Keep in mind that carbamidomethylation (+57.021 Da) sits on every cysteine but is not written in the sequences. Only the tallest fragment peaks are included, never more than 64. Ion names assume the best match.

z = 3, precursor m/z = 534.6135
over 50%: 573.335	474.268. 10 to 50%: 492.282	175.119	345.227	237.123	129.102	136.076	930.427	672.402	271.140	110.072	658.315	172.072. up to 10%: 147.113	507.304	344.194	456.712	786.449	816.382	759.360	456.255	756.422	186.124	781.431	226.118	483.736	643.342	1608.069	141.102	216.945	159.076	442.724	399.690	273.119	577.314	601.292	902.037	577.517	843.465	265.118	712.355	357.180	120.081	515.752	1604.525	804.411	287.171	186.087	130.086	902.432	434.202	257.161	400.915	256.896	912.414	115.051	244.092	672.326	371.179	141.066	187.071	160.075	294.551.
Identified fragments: y1 = 175.119 | y3 = 345.227 | y4 = 474.268 | y5 = 573.335 | y5^2 = 287.171 | y6 = 672.402 | y7 = 786.449 | y8 = 843.465 | b2 = 344.194 | b5 = 601.292 | b6 = 658.315 | b7 = 759.360 | b8 = 816.382 | b9 = 930.427 | y2-NH3 = 257.161 | y4-H2O = 456.255 | b7-H2O^2 = 371.179 | b8-H2O^2 = 399.690 | b9-H2O = 912.414 | b9-H2O^2 = 456.712 | a9 = 902.432 | int. GT-H2O = 141.066 | int. GT = 159.076 | int. GN = 172.072 | int. GE = 187.071 | int. GNV = 271.140 | int. TGN = 273.119
Putative peptide: TK(gg)GEAGTGNVVEAVR (prob. 0.99)
PTMs: a diglycine remnant of ubiquitin on K2
Molecular formula: C65H112N22O25
Explained intensity: 59%
Protein match: pyridoxal 5'-phosphate synthase (glutamine hydrolyzing) (A0A0F7SIU1)
Protein's organism: Phaffia rhodozyma
Measured neutral mass: 1600.819 Da
Residues whose order the peaks leave open: T1-K2, G3-A5, A13-V14

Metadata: The sample is from Phaffia rhodozyma. Digestion enzyme: trypsin. Which instrument and fragmentation? Q Exactive HF-X and HCD.